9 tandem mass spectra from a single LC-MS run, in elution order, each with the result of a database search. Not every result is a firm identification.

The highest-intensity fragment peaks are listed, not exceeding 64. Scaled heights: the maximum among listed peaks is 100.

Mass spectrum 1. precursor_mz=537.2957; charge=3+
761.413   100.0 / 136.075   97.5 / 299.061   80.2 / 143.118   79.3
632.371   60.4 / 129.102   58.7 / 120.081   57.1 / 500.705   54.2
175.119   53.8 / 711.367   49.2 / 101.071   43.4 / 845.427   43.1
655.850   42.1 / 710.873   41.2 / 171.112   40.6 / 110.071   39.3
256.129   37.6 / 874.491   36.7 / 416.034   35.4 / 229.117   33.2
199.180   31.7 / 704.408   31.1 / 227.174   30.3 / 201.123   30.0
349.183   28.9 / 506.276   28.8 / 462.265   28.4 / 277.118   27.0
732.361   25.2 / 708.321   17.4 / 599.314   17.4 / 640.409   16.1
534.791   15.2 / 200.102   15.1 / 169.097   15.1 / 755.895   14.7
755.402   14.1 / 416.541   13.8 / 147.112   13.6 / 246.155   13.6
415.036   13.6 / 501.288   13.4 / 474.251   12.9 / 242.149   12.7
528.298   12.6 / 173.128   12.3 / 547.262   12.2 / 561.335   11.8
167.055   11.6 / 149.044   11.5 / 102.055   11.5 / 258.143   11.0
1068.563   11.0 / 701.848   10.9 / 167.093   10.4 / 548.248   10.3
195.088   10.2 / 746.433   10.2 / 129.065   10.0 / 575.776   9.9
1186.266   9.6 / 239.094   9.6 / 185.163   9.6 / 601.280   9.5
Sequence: VAQLEGHIEAVISSR via the M+1 peak (almost certain, 99%)
Mods: none
Formula: C69H117N21O23
Intensity explained: 42%
Bonds covered: 13 of 14
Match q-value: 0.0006
Order taken from the database: none
Annotated peaks: [(761.413, "y7"), (143.118, "a2"), (632.371, "y6"), (175.119, "y1"), (711.367, "y13-NH3^2+"), (101.071, "immonium Q"), (655.850, "y12^2+"), (710.873, "y13-H2O^2+"), (171.112, "b2"), (110.071, "immonium H"), (874.491, "y8"), (349.183, "y3"), (506.276, "y9^2+"), (462.265, "y4"), (599.314, "y11^2+"), (534.791, "y10^2+"), (755.402, "y14^2+"), (561.335, "y5"), (102.055, "immonium E")]

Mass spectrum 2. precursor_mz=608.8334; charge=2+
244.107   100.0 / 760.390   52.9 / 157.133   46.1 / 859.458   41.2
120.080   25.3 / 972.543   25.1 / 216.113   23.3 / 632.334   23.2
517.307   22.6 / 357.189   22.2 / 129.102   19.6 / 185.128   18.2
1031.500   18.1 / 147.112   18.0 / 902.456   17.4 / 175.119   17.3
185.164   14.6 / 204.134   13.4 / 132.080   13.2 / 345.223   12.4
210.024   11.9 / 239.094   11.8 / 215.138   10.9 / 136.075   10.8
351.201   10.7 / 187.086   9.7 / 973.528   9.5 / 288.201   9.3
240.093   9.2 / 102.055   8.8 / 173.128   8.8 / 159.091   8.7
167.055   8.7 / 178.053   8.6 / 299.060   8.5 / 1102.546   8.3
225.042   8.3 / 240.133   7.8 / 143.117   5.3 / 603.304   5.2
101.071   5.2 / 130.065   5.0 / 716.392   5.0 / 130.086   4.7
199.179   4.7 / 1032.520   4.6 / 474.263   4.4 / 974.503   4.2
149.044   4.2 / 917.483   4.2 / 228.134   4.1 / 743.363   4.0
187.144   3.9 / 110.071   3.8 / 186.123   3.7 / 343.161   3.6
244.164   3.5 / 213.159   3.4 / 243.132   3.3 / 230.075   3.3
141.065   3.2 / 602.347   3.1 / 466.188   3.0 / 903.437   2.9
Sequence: GWLVQDTQIR via the M+1 peak (highly likely, 90%)
Mods: none
Formula: C54H86N16O16
Intensity explained: 46%
Bonds covered: 7 of 9
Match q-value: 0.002
Order taken from the database: G1-W2, T7-Q8
Annotated peaks: [(244.107, "b2"), (760.390, "y6"), (859.458, "y7"), (972.543, "y8"), (216.113, "a2"), (632.334, "y5"), (517.307, "y4"), (357.189, "b3"), (175.119, "y1"), (185.164, "LV-CO internal"), (288.201, "y2"), (159.091, "immonium W"), (101.071, "immonium Q"), (228.134, "VQ internal"), (743.363, "y6-NH3"), (343.161, "VQD internal"), (213.159, "LV internal")]

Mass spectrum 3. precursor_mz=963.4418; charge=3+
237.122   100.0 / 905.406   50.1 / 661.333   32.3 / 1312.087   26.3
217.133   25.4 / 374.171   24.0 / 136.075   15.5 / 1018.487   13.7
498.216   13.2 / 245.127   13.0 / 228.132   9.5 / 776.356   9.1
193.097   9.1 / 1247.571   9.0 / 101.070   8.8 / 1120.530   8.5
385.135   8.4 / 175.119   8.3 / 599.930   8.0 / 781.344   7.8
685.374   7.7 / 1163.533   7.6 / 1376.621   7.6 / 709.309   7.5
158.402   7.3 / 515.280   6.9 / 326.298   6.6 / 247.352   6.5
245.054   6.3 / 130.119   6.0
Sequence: TYPFEFISSHNTTDQTIEDSWVNR via the M+1 peak (highly likely, 90%)
Mods: none
Formula: C128H183N33O44
Intensity explained: 66%
Bonds covered: 7 of 23
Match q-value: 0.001
Order taken from the database: T1-Y2, P3-D14, Q15-T16, S20-N23
Annotated peaks: [(237.122, "a2"), (905.406, "y7"), (661.333, "y5"), (1312.087, "y22^2+"), (217.133, "PF-CO internal"), (136.075, "immonium Y"), (1018.487, "y8"), (245.127, "PF internal"), (776.356, "y6"), (1247.571, "y10"), (101.070, "immonium Q"), (175.119, "y1")]

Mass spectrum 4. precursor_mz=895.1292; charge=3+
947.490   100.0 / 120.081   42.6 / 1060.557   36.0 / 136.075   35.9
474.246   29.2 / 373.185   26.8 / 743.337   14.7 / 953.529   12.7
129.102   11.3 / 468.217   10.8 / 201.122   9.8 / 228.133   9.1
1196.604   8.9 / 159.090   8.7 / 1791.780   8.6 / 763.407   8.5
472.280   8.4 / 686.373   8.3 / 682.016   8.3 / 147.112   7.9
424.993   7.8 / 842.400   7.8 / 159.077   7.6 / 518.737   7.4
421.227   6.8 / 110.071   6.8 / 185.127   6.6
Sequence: IASLSYQPNSDFVTVIPNQQGYLK via the M+1 peak (about even, 55%); alternatively another sequence or form (about even, 45%)
Annotated peaks: [(947.490, "y8"), (120.081, "immonium F"), (136.075, "immonium Y"), (474.246, "y8^2+"), (129.102, "y1-H2O"), (468.217, "PNQQ internal"), (201.122, "SL internal"), (763.407, "b7"), (472.280, "b5"), (147.112, "y1"), (159.077, "AS internal"), (185.127, "b2")]

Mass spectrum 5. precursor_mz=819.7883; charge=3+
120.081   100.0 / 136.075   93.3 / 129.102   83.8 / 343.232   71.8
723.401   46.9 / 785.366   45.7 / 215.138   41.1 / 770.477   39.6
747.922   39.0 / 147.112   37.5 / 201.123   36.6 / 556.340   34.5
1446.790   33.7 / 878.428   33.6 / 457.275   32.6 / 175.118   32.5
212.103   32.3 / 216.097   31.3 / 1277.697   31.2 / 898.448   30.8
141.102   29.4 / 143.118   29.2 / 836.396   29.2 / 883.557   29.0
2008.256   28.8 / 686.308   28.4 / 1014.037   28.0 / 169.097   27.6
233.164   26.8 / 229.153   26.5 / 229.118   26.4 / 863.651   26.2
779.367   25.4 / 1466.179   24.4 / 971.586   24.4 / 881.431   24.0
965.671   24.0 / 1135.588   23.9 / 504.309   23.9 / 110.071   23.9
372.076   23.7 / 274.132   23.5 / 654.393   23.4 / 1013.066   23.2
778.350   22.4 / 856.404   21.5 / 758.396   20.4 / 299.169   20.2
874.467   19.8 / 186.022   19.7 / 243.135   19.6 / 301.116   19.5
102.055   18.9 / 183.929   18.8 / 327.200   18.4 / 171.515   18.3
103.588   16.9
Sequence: NTNEINVILPAGSYSLTIVNPVK via the M+1 peak (almost certain, 99%)
Mods: none
Formula: C110H182N28O35
Intensity explained: 40%
Bonds covered: 12 of 22
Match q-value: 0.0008
Order taken from the database: N1-T2, N3-N6, P10-A11, G12-S15, T17-I18, P21-V22
Annotated peaks: [(136.075, "immonium Y"), (129.102, "y1-H2O"), (343.232, "y3"), (723.401, "y14^2+"), (785.366, "b7"), (770.477, "y7"), (147.112, "y1"), (556.340, "y5"), (457.275, "y4"), (216.097, "b2"), (1277.697, "y12"), (898.448, "b8"), (883.557, "y8"), (686.308, "b6"), (229.153, "y2-NH3"), (881.431, "b8-NH3"), (102.055, "immonium E"), (327.200, "INV internal")]

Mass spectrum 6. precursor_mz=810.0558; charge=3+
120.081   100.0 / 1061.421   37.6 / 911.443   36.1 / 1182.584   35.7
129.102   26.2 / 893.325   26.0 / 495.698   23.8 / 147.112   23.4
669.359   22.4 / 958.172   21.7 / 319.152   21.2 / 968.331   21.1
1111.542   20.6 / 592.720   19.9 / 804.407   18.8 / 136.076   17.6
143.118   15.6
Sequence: AC(+57.02)FDGNIDPALAASIDQFSSSIK via the M+1 peak (about even, 60%); alternatively another sequence or form (about even, 40%)
Annotated peaks: [(120.081, "immonium F"), (1061.421, "b10"), (911.443, "y8"), (1182.584, "y11"), (129.102, "y1-H2O"), (893.325, "b8"), (147.112, "y1"), (1111.542, "y10")]

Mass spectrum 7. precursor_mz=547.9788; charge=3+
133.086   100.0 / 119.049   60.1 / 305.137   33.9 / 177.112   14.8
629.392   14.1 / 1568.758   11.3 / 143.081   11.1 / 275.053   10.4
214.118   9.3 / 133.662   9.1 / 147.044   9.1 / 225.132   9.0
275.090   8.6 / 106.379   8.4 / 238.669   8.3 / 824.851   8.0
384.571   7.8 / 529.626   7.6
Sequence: AAAAIIEEATAALLNAK via the M+1 peak (about even, 60%); alternatively another sequence or form (about even, 40%)
Annotated peaks: [(629.392, "y6"), (143.081, "b2"), (214.118, "b3")]

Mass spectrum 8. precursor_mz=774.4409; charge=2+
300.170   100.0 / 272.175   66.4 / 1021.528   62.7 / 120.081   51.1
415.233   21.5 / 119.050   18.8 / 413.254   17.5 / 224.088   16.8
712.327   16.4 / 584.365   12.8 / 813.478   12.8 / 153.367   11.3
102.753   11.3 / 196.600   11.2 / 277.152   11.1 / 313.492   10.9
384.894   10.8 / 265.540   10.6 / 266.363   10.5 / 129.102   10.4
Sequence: WLILPVLYEIC(+57.02)K via the M+1 peak (highly likely, 85%); alternatively another sequence or form (less likely, 15%)
Mods: carbamidomethylation on C11
Formula: C76H119N15O17S
Intensity explained: 57%
Bonds covered: 4 of 11
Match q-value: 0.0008
Order taken from the database: W1-L2, P5-L7, Y8-K12
Annotated peaks: [(300.170, "b2"), (272.175, "a2"), (1021.528, "y8"), (413.254, "b3"), (712.327, "y5"), (277.152, "LY internal"), (129.102, "y1-H2O")]

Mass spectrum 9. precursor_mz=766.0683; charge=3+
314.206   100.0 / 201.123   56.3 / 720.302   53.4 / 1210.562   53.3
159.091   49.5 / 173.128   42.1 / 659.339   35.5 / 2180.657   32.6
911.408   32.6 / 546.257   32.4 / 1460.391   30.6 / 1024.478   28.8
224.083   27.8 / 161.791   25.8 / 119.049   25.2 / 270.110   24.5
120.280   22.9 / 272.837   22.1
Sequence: TVLLPGDYIIWIYDQTQEK via the M+1 peak (highly likely, 90%)
Mods: none
Formula: C108H163N23O32
Intensity explained: 62%
Bonds covered: 5 of 18
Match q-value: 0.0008
Order taken from the database: T1-V2, L4-I10, Y13-K19
Annotated peaks: [(314.206, "b3"), (201.123, "b2"), (1210.562, "y9"), (159.091, "immonium W"), (173.128, "a2"), (659.339, "PGDYII internal"), (911.408, "y7"), (546.257, "PGDYI internal"), (1024.478, "y8")]

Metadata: The study's record names Dictyostelium discoideum and Salmonella enterica subsp. enterica serovar Typhimurium str. 14028S. Sample details: fraction: gel slice 2. Peptides were generated by digestion with trypsin. Instrument used: Q Exactive. Fragmentation used: HCD.